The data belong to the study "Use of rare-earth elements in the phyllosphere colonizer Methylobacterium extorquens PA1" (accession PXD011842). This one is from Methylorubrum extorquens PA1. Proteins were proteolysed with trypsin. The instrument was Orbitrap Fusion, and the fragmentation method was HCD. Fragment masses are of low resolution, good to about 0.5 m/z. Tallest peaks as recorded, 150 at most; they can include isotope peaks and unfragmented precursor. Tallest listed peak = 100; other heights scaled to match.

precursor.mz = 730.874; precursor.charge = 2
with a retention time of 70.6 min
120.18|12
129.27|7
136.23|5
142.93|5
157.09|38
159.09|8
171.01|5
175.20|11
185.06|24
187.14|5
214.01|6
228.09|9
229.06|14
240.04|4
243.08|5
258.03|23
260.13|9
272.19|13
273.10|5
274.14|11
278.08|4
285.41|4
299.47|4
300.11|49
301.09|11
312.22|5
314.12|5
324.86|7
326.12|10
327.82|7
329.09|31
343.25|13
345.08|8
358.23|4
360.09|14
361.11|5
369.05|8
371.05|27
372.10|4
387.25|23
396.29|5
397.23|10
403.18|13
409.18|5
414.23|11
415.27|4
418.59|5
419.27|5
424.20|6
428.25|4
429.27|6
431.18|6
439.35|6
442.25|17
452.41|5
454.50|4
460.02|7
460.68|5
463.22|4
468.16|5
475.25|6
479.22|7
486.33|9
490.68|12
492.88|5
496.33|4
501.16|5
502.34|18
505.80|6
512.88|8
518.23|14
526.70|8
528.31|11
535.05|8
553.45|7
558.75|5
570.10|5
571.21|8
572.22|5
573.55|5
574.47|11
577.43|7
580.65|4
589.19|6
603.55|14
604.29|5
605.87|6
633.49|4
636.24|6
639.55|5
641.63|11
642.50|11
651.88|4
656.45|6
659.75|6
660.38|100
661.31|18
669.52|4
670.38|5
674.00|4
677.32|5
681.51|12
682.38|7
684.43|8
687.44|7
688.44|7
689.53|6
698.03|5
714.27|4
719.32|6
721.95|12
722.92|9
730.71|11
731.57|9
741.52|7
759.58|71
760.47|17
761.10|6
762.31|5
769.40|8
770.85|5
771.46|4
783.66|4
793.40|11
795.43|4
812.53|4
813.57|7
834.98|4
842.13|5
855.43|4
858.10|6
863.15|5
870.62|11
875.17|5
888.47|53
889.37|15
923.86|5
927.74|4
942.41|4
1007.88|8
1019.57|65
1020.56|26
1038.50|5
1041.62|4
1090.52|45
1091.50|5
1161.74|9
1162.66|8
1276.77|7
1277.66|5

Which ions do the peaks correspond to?
660.38 [y6], 759.58 [y7], 1019.57 [y9], 888.47 [y8], 300.11 [b3], 1090.52 [y10], 157.09 [a2], 371.05 [b4], 1020.56 [y9 isotope], 185.06 [b2], 387.25 [y3], 661.31 [y6 isotope], 502.34 [y4], 760.47 [y7 isotope], 442.25 [b5], 889.37 [y8 isotope], 343.25 [a4], 272.19 [a3], 721.95 [parent-18(2+)], 175.20 [y1], 274.14 [y2], 414.23 [a5], 1161.74 [y11], 1162.66 [y11 isotope], 741.52 [y7-18], 424.20 [b5-18], 1091.50 [y10 isotope], 372.10 [b4 isotope]

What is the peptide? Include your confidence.
ALDAAMEVGTDLVR (very strong, 99%)

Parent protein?
serine-type D-Ala-D-Ala carboxypeptidase (TK0001_2859, A0A2N9AQ18), residues 380 to 393 (shared; other genes: 2).

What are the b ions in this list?
b2, b3, b4 and b5.

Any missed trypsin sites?
No missed sites.